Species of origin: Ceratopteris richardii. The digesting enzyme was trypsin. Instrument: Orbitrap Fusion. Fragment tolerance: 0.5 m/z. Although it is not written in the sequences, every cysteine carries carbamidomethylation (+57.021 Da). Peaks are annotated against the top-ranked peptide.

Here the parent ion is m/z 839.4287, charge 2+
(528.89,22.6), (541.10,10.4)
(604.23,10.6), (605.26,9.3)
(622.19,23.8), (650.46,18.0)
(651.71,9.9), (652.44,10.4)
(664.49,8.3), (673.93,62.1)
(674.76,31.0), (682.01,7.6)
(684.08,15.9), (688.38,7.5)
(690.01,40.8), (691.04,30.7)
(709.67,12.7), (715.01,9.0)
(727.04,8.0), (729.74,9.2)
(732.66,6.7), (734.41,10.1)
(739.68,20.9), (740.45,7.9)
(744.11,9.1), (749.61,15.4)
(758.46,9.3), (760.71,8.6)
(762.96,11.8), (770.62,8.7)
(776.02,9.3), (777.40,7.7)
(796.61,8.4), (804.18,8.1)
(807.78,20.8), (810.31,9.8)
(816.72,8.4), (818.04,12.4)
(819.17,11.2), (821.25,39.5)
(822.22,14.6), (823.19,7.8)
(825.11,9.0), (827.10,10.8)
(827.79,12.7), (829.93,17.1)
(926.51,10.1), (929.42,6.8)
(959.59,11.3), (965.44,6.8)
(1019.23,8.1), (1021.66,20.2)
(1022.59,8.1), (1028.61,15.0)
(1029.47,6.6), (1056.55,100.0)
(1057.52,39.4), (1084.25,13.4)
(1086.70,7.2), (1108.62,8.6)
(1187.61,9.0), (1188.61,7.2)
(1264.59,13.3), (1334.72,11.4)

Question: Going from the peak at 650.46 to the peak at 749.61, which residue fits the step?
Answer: Gap: 99.15 | Match: valine (V) | Residue mass: 99.07

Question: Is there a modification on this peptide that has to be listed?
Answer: The answer is no.

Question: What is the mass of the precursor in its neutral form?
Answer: Applying (m/z − 1.00728) × 2 yields 1676.843 Da.

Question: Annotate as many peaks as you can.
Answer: y10(2+) (528.89); b5-18 (604.23); b5 (622.19); y6 (650.46); y7 (749.61); b8 (929.42); y9 (959.59); b9 (1028.61); b9 M+1 (1029.47); y10 (1056.55); y10 M+1 (1057.52); y12 (1334.72)

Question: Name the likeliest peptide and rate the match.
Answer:
#1 TLEDYPPLVFAGEAR (0.99)

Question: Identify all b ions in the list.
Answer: b5, b8 and b9.